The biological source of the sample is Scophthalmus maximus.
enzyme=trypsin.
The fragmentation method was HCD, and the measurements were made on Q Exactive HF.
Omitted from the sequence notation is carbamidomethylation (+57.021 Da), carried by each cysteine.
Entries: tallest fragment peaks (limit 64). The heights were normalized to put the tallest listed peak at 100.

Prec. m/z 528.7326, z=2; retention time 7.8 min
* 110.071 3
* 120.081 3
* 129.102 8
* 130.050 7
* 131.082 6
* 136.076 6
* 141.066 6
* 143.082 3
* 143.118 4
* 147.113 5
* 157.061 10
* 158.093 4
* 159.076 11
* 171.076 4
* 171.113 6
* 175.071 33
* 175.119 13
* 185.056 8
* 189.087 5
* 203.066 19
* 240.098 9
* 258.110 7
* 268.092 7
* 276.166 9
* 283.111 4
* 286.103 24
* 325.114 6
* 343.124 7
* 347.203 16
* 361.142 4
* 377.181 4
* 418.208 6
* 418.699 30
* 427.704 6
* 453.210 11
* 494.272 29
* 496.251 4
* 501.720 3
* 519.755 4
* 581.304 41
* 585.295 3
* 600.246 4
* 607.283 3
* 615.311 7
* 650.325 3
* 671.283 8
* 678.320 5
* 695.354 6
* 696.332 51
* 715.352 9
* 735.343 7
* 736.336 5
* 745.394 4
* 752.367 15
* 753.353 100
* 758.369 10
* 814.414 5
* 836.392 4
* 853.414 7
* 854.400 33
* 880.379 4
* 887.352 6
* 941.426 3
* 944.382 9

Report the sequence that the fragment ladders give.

Precursor m/z 528.7326 at 2+ works out to 1055.451 Da neutral mass.

From a start of water plus a proton (19.018), the y ions read from the C-terminal end:
y1 175.119: +156.101 = R
y2 276.166: +101.047 = T
y3 347.203: +71.037 = A
y4 494.272: +147.069 = F
y5 581.304: +87.032 = S
y6 696.332: +115.028 = a gap consistent with D
y7 753.353: +57.021 = G
y8 854.400: +101.047 = T
y9 941.426: +87.026 = S
Remaining mass between the last y ion and MH+: 115.03 = D

That gives DSTG[115.028 Da]SFATR; these steps do not settle the rest.

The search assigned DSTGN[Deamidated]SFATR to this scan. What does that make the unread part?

N[Deamidated] accounts for the 115.028 gap (calc. 115.027).
Total: 1055.452 Da calculated, 1055.451 Da from the precursor.

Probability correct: 99%
Annotation:
753.353 y7
696.332 y6
581.304 y5
854.400 y8
175.071 a2
418.699 y8-H2O(2+)
494.272 y4
286.103 b3-H2O
203.066 b2
347.203 y3
175.119 y1
159.076 int. TG
276.166 y2
185.056 b2-H2O
735.343 y7-H2O
343.124 b4-H2O
131.082 int. TG-CO
427.704 y8(2+)
141.066 int. TG-H2O
189.087 int. ST
678.320 y6-H2O
158.093 y1-NH3
836.392 y8-H2O
377.181 y7(2+)
171.076 int. ST-H2O
120.081 Imm-F
941.426 y9